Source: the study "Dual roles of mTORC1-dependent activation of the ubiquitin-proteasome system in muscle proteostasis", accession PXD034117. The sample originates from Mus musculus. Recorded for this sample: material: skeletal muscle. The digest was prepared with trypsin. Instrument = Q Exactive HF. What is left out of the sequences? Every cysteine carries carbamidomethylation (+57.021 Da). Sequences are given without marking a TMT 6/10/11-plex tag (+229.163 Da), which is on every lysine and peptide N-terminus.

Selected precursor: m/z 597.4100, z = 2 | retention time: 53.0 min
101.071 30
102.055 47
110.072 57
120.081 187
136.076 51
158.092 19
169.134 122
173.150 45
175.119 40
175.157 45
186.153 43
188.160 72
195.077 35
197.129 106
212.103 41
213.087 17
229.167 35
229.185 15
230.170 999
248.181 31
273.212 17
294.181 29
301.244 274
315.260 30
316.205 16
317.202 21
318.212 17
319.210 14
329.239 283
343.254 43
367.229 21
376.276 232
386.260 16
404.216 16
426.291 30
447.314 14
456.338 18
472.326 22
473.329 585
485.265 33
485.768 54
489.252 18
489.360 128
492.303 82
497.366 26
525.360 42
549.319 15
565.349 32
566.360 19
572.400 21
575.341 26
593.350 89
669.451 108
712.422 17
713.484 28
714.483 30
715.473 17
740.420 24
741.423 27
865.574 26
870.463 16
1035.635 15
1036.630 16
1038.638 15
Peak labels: intact tag = 230.170 | y2 = 473.329 | b1 = 329.239 | a1 = 301.244 | y1 = 376.276 | y4 = 669.451 | b3 = 525.360 | b2 = 426.291 | int(PVP) = 294.181 | y6 = 865.574 | a3 = 497.366 | y3 = 572.400
Ranking:
1. VPVPVPK - very strong
Mods: only the fixed ones
Elemental formula: C52[13C]8H102N10[15N]2O12
Calculated monoisotopic mass: 1192.7949 Da
Error: +8.8 ppm
Source protein: Titin (Ttn, A2ASS6)
Residues: 11099-11105
Precursor neutral mass: 1192.805 Da